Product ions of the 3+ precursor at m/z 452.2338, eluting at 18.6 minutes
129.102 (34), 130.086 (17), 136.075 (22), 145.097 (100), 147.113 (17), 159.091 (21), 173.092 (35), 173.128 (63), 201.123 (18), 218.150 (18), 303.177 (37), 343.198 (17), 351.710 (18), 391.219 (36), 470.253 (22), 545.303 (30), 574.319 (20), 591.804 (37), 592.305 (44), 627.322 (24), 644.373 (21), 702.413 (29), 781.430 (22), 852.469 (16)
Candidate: TAGWSAHVIEQR (0.99)
Modified residues: none; Molecular formula: C59H91N19O18; Theoretical neutral mass: 1353.6789 Da; Precursor error: +0.5 ppm; Share of listed intensity explained: 62%; Bond coverage: 8 of 11; Precursor neutral mass: 1353.680 Da; Residues the ladder does not order: G3-W4, I9-E10, Q11-R12
Peaks accounted for:
303.177  y2+
545.303  y4+
644.373  y5+
781.430  y6+
391.219  y6++
852.469  y7+
470.253  y8++
591.804  y10++
627.322  y11++
173.092  b2+
145.097  a2+
159.091  immonium W
592.305  y10++ isotope

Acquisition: Metaproteomic analysis of biological traces recovered from historical garments to identify proteins from humans, microbes and other organisms. Thirteen textile samples were analysed. Sample conditions: material: biological traces on historical clothing; extract: SDS-PAGE single band, trypsin digest. Proteolysis: trypsin. These spectra were measured on Orbitrap Astral.